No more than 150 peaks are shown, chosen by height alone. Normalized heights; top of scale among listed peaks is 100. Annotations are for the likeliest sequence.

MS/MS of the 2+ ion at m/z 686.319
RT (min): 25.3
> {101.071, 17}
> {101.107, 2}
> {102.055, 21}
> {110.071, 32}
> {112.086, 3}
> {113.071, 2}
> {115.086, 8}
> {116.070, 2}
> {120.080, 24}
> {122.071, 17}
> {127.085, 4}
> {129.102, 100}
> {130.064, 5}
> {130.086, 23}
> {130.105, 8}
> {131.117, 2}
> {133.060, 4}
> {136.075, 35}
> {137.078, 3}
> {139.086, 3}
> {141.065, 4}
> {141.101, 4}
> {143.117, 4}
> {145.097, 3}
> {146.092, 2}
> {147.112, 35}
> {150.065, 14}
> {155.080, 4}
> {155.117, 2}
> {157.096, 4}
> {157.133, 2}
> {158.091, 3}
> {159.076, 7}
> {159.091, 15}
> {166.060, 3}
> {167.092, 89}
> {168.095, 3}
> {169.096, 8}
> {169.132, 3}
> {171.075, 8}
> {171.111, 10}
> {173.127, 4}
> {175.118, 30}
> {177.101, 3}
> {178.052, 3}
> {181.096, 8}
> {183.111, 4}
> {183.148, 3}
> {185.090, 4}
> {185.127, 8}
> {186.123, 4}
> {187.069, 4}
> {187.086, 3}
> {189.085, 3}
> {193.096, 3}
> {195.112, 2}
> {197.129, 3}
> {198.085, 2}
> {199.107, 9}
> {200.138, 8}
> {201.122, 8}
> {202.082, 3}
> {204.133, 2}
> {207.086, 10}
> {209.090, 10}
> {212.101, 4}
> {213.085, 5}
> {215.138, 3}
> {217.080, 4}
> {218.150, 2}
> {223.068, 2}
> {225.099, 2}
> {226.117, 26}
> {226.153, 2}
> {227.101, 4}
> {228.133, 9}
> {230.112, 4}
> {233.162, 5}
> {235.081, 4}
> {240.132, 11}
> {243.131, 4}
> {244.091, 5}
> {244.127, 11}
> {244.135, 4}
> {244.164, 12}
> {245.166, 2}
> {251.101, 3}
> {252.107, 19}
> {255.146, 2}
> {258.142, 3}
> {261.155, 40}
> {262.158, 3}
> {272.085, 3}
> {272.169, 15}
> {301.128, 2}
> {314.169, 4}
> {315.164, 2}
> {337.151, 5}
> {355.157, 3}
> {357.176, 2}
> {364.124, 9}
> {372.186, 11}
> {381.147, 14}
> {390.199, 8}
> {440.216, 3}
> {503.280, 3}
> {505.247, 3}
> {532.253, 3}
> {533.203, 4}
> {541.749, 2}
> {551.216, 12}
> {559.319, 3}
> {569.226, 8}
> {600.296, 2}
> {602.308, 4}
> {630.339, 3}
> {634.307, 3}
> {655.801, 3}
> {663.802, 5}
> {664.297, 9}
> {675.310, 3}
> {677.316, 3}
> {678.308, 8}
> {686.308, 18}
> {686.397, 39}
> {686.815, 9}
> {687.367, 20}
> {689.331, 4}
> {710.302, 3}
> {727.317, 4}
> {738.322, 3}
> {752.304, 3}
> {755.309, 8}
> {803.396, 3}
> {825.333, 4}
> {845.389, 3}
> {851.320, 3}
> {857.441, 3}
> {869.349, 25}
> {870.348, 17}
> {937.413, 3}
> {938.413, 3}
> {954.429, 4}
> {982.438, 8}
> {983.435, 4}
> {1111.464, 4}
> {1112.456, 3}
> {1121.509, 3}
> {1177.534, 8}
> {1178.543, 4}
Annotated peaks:
- y1, 147.112
- y2, 261.155
- y3, 390.199
- y4, 503.280
- y6, 803.396
- y10, 1177.534
- b2, 252.107
- b3, 381.147
- b5, 569.226
- b6, 755.309
- b7, 869.349
- b8, 982.438
- b9, 1111.464
- y1-H2O, 129.102
- y1-NH3, 130.086
- y2-NH3, 244.127
- y3-H2O, 372.186
- y5-NH3, 600.296
- b5-H2O, 551.216
- a1, 167.092
- prec-H2O++, 677.316
- internal NLE, 357.176
- immonium K, 101.107
- immonium E, 102.055
- immonium H, 110.071
- immonium W, 159.091
- y1-H2O iso1, 130.105
- a1 iso1, 168.095
- y2 iso1, 262.158
- b7 iso1, 870.348
- b8 iso1, 983.435
- y10 iso1, 1178.543
First choice: (cam)-HGESTWNLENK
Posterior probability: 80%
Other possibilities: H(cam)GESTWNLENK (10%)
Same sequence; the site is what is uncertain.
Protein: Phosphoglycerate mutase (PGAM_6, B7FU06) | Precursor neutral mass: 1370.623 Da

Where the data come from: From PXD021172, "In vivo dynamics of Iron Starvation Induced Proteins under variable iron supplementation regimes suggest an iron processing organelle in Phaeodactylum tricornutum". The sample derives from Phaeodactylum tricornutum. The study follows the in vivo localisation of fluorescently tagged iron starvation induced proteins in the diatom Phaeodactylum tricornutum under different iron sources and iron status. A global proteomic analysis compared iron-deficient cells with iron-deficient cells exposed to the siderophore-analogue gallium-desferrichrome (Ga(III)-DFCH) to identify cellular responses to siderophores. Recorded for this sample: material: cells. Proteolysis was carried out with trypsin. Data acquired on Q Exactive Plus.